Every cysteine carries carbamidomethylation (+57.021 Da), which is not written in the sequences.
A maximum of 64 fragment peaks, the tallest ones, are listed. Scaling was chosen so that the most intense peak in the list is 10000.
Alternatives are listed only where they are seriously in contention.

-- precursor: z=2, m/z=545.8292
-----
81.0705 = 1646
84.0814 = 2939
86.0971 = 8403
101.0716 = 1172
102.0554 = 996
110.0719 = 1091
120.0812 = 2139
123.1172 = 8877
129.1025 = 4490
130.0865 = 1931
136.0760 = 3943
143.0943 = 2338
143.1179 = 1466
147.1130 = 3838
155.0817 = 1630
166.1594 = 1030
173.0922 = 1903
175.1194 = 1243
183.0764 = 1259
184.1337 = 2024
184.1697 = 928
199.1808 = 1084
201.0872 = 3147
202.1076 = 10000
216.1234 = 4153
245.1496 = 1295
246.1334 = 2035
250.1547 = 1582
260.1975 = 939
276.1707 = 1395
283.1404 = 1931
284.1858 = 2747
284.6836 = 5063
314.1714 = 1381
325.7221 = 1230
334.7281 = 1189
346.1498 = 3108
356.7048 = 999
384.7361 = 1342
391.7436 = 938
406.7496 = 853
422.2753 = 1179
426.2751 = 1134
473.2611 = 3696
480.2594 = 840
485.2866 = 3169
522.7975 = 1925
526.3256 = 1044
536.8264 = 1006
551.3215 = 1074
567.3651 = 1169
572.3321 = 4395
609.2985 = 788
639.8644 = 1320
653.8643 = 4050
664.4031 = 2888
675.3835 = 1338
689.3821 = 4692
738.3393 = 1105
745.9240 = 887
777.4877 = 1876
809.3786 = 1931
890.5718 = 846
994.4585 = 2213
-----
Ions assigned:
mz,ion
147.1130,y1 +K
422.2753,y3 +FK
551.3215,y4 +E
664.4031,y5 +L
777.4877,y6 +L
890.5718,y7 +L
201.0872,b2 +EA
314.1714,b3 +L
129.1025,y1-H2O
130.0865,y1-NH3
183.0764,b2-H2O
102.0554,a1
173.0922,a2
536.8264,precursor-H2O++
84.0814,imm K-NH3
86.0971,imm L/I
120.0812,imm F
ID: EALLLEFKK, probability 99%
Modifications: none
Molecular formula: C52H87N11O14
Monoisotopic mass: 1089.6434 Da
Error: +0.4 ppm
Explained intensity: 28%
Bonds covered: 6 of 8
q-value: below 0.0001
Observed mass: 1089.644 Da
Stretches of unproven order: E1-A2, F7-K8

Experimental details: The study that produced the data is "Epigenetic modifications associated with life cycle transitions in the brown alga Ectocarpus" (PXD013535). The sample analysed here came from Ectocarpus siliculosus. Peptides were generated by digestion with trypsin. MS instrument: Q Exactive HF-X | fragmentation: HCD.